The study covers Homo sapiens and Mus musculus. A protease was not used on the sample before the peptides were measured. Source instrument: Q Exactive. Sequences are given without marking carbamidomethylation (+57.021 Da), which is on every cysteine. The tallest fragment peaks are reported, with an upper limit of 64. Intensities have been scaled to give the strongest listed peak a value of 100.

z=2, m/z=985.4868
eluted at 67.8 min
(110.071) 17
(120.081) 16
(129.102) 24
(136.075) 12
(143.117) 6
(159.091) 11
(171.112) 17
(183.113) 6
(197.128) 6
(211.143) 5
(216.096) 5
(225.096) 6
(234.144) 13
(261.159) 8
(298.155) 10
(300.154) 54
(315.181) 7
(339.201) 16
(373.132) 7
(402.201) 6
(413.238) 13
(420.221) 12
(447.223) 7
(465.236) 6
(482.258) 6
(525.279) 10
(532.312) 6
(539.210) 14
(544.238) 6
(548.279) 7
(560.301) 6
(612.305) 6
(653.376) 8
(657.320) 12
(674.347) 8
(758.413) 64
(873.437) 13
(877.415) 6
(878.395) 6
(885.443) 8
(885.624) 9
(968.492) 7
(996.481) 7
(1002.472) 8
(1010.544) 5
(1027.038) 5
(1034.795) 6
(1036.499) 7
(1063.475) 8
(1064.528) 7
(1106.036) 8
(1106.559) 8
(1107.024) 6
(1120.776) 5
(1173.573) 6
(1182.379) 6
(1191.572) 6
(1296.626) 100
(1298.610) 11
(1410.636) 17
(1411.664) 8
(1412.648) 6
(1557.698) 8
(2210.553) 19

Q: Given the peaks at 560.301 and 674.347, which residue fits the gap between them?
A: A residue mass of 114.043, that of asparagine (N), matches the observed gap of 114.046.

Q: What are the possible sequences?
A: LGELFNPYYDPLQWKS (0.99)

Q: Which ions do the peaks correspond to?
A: y2 = 234.144; y3 = 420.221; y4 = 548.279; y6 = 758.413; y7 = 873.437; y8 = 1036.499; y10 = 1296.626; b2 = 171.112; b3 = 300.154; b4 = 413.238; b5 = 560.301; b6 = 674.347; b6-NH3 = 657.320; a2 = 143.117; a5 = 532.312; internal PL = 211.143; internal LF = 261.159; internal WK = 315.181; internal PLQ = 339.201; internal GELF = 447.223; internal PLQW = 525.279; internal PYYD = 539.210; internal PLQWK = 653.376; imm. F = 120.081; imm. Y = 136.075; imm. W = 159.091

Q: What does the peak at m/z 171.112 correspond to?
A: Peak m/z 171.112 -> b2: the first 2 residues (LG), charge 1+.